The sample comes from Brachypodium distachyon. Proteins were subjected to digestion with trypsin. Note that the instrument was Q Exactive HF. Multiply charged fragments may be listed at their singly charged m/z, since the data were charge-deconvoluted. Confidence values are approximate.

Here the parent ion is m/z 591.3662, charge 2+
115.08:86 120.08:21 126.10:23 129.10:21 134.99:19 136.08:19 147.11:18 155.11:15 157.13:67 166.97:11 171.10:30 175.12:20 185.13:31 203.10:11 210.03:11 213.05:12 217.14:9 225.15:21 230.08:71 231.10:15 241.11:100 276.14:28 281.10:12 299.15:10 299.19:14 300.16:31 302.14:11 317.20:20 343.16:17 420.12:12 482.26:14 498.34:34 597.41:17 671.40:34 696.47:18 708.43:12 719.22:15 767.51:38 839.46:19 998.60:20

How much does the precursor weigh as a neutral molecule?
Taking the proton mass 1.00728 off the m/z and then multiplying by 2 gives 1180.718 Da.

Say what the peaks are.
y1 (175.12), y4 (498.34), y5 (597.41), y6 (696.47), y7 (767.51), b2 (185.13), a2 (157.13), int EAV (300.16), int TEA (302.14)

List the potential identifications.
1. AITEAVVPIIR (0.99)

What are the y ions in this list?
y1, y4, y5, y6 and y7.

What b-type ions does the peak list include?
b2.

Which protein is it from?
Lipoxygenase (LOC100821461, A0A0Q3GTH3), residues 354 to 364.